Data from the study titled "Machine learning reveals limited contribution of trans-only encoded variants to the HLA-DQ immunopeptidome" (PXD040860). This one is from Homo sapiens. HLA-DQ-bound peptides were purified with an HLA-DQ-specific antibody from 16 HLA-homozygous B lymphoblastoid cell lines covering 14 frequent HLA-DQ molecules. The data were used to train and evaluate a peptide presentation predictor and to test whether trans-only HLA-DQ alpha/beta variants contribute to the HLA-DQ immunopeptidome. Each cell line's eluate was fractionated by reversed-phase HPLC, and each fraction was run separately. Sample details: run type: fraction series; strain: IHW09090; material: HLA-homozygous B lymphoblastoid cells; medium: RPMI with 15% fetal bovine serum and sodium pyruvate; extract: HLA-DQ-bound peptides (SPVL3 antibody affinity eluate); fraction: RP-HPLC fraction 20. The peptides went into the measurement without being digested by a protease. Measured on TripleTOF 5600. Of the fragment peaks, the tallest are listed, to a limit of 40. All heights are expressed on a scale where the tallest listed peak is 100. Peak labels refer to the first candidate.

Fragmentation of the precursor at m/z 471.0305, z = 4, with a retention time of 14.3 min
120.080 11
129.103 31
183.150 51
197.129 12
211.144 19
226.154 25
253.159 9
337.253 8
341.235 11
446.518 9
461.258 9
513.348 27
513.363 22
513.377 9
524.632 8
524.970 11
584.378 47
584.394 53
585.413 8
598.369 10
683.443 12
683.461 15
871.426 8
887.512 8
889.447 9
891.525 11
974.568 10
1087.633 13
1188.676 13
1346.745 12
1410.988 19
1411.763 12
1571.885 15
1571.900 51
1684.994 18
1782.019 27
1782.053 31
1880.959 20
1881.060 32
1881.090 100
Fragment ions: 513.35 = y(4) | 584.39 = y(5) +A | 683.46 = y(6) +V | 887.51 = y(8) +CT | 1087.63 = y(10) +LS | 1188.68 = y(11) +T | 1346.75 = y(13) +TG | 1571.90 = y(15) +PK | 524.63 = y(15)^3+ | 1684.99 = y(16) +I | 1782.02 = y(17) +P | 891.53 = y(17)^2+ | 197.13 = b(2) +VP | 129.10 = y(1)-H2O | 226.15 = y(2)-H2O | 524.97 = y(15)^3+ M+1
Likeliest peptide: VPIPKTGTLSCTVALRPK
Chance of being right: 0.99
Intensity explained: 41%; Bonds covered: 10 of 17; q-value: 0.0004; Protein: Endoglin (ENG, P17813); Residues: 539-556; Organism: Homo sapiens; Stretches of unproven order: P4-K5, T6-G7, L9-S10, C11-T12, L15-K18